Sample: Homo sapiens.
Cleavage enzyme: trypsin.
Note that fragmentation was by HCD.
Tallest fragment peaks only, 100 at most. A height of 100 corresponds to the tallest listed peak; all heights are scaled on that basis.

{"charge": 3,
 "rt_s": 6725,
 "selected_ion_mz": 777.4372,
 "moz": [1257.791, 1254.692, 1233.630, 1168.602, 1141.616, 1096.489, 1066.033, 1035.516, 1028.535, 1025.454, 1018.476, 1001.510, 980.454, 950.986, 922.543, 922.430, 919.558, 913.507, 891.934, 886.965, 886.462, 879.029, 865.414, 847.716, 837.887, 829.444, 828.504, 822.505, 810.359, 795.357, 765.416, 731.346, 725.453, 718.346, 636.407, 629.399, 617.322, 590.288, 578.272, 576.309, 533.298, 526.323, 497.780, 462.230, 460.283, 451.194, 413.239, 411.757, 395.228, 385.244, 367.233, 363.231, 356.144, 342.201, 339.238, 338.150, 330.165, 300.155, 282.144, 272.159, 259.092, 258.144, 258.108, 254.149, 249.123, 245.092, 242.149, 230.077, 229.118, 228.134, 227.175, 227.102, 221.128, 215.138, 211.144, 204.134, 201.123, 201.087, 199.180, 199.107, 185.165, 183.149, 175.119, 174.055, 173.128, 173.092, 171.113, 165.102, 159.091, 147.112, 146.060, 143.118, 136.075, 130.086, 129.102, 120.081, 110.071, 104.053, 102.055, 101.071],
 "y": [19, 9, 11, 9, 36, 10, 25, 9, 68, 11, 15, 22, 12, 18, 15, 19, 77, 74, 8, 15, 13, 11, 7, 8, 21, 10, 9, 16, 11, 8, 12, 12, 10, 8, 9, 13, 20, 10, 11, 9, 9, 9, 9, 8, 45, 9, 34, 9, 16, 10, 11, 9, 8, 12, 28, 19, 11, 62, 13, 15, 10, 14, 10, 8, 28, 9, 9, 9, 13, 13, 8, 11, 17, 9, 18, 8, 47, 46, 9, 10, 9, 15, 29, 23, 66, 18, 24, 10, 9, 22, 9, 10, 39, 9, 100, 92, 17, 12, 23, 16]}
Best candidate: IGSN(deam)NSTTPTVPLKPPPPLTLGK (uncertain); IGSNN(deam)STTPTVPLKPPPPLTLGK (uncertain)
Same sequence; the site is what is uncertain.
Source protein: Integrator complex subunit 12 (INTS12, Q96CB8); Location: 348-370
Peaks accounted for, assuming the first:
- y1-H2O, 129.102
- y1-NH3, 130.086
- a2, 143.118
- y1, 147.112
- b2, 171.113
- y4-NH3^2+, 201.123
- y2, 204.134
- b3, 258.144
- b4-NH3, 356.144
- y7^2+, 363.231
- y8^2+, 411.757
- y9^2+, 460.283
- y12^2+, 629.399
- y7, 725.453
- y8, 822.505
- y16^2+, 828.504
- y17^2+, 879.029
- y9, 919.558
- y18^2+, 922.543
- y12, 1257.791